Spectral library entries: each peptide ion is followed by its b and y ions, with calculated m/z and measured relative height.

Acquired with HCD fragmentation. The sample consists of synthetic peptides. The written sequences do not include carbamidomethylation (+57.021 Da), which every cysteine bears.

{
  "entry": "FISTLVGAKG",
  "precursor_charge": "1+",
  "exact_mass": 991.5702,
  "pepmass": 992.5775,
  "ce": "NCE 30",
  "peaks": {"204.134": [31, "y2"], "261.160": [59, "b2"], "275.171": [11, "y3"], "332.193": [100, "y4"], "348.192": [17, "b3"], "431.261": [58, "y5"], "449.239": [60, "b4"], "562.324": [40, "b5"], "645.393": [14, "y7"], "661.392": [20, "b6"], "718.413": [11, "b7"], "732.425": [41, "y8"], "789.451": [10, "b8"]}
}

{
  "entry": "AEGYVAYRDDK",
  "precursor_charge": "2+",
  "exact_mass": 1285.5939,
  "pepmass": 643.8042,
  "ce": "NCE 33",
  "peaks": {"147.113": [18, "y1"], "201.087": [56, "b2"], "258.108": [51, "b3"], "262.140": [35, "y2"], "377.167": [3, "y3"], "384.188": [3, "y6²⁺"], "421.172": [20, "b4"], "433.722": [11, "y7²⁺"], "515.254": [33, "y8²⁺"], "520.240": [5, "b5"], "533.268": [12, "y4"], "543.764": [47, "y9²⁺"], "608.286": [21, "y10²⁺"], "696.331": [33, "y5"], "767.368": [100, "y6"], "866.437": [82, "y7"], "1025.469": [20, "b9"], "1029.500": [11, "y8"], "1086.521": [54, "y9"], "1140.496": [8, "b10"]}
}

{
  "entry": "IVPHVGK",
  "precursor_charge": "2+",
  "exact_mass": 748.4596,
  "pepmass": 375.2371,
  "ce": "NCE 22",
  "peaks": {"147.113": [1, "y1"], "204.134": [1, "y2"], "213.160": [27, "b2"], "220.634": [1, "y4²⁺"], "269.161": [31, "y5²⁺"], "303.203": [5, "y3"], "318.695": [1, "y6²⁺"], "440.262": [2, "y4"], "447.271": [1, "b4"], "537.314": [100, "y5"], "546.340": [1, "b5"], "603.361": [1, "b6"], "636.383": [2, "y6"]}
}

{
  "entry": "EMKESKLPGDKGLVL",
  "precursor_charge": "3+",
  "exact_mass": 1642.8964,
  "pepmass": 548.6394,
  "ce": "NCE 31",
  "peaks": {"132.102": [35, "y1"], "231.170": [15, "y2"], "261.090": [4, "b2"], "389.185": [2, "b3"], "399.740": [100, "y8²⁺"], "423.723": [10, "b7²⁺"], "456.282": [9, "y9²⁺"], "472.250": [3, "b8²⁺"], "518.228": [6, "b4"], "529.371": [2, "y5"], "563.845": [3, "y11²⁺"], "605.260": [3, "b5"], "622.321": [1, "b11²⁺"], "628.366": [6, "y12²⁺"], "644.398": [2, "y6"], "650.832": [6, "b12²⁺"], "692.414": [18, "y13²⁺"], "701.419": [12, "y7"], "707.374": [10, "b13²⁺"], "733.355": [14, "b6"], "756.908": [11, "b14²⁺"], "798.472": [85, "y8"], "846.439": [18, "b7"], "911.556": [3, "y9"]}
}

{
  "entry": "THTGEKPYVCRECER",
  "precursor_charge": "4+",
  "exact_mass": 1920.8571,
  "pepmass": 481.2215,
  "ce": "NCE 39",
  "peaks": {"175.119": [16, "y1"], "239.114": [65, "b2"], "340.162": [4, "b3"], "397.183": [2, "b4"], "423.522": [7, "y9³⁺"], "455.187": [6, "y6²⁺"], "464.192": [7, "y3"], "466.220": [2, "y10³⁺"], "504.721": [22, "y7²⁺"], "526.226": [4, "b5"], "528.242": [3, "y12³⁺"], "561.924": [5, "y13³⁺"], "586.253": [51, "y8²⁺"], "593.235": [3, "y4"], "634.779": [100, "y9²⁺"], "698.827": [9, "y10²⁺"], "763.348": [3, "y11²⁺"], "791.859": [3, "y12²⁺"], "909.367": [2, "y6"]}
}

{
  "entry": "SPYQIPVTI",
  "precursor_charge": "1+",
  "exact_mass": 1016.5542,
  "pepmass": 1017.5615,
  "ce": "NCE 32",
  "peaks": {"185.092": [12, "b2"], "233.150": [11, "y2"], "332.218": [1, "y3"], "348.155": [25, "b3"], "429.271": [18, "y4"], "476.214": [100, "b4"], "542.355": [3, "y5"], "589.298": [23, "b5"], "686.351": [1, "b6"]}
}

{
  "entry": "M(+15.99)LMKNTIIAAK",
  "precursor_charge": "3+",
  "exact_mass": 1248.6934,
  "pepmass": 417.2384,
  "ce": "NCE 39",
  "peaks": {"147.113": [100, "y1"], "218.150": [87, "y2"], "261.127": [6, "b2"], "289.187": [64, "y3"], "368.180": [2, "b6²⁺"], "392.167": [7, "b3"], "402.271": [51, "y4"], "429.774": [1, "y8²⁺"], "495.294": [5, "y9²⁺"], "515.355": [7, "y5"], "552.301": [2, "b10²⁺"], "616.403": [6, "y6"], "634.305": [3, "b5"], "730.446": [9, "y7"], "735.353": [4, "b6"], "858.541": [5, "y8"]}
}

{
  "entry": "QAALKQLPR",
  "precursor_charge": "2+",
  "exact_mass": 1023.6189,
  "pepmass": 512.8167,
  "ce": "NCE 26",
  "peaks": {"175.119": [5, "y1"], "200.103": [7, "b2"], "271.140": [4, "b3"], "272.172": [5, "y2"], "384.224": [2, "b4"], "385.256": [6, "y3"], "413.269": [6, "y7²⁺"], "448.787": [2, "y8²⁺"], "513.314": [100, "y4"], "641.409": [13, "y5"], "754.493": [9, "y6"], "825.531": [13, "y7"]}
}

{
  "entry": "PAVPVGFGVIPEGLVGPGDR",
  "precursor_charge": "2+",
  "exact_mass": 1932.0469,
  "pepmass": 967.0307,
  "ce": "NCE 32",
  "peaks": {"169.097": [57, "b2"], "175.119": [7, "y1"], "268.166": [27, "b3"], "365.218": [8, "b4"], "444.220": [3, "y4"], "464.287": [4, "b5"], "498.759": [3, "y10²⁺"], "501.242": [14, "y5"], "521.308": [4, "b6"], "555.301": [2, "y11²⁺"], "600.310": [6, "y6"], "668.377": [4, "b7"], "713.394": [2, "y7"], "725.398": [3, "b8"], "770.416": [11, "y8"], "824.466": [6, "b9"], "833.452": [19, "y17²⁺"], "882.986": [4, "y18²⁺"], "937.551": [5, "b10"], "996.511": [100, "y10"], "1109.595": [31, "y11"], "1208.663": [8, "y12"], "1265.685": [37, "y13"], "1412.753": [11, "y14"], "1469.775": [29, "y15"], "1568.843": [7, "y16"], "1665.896": [33, "y17"]}
}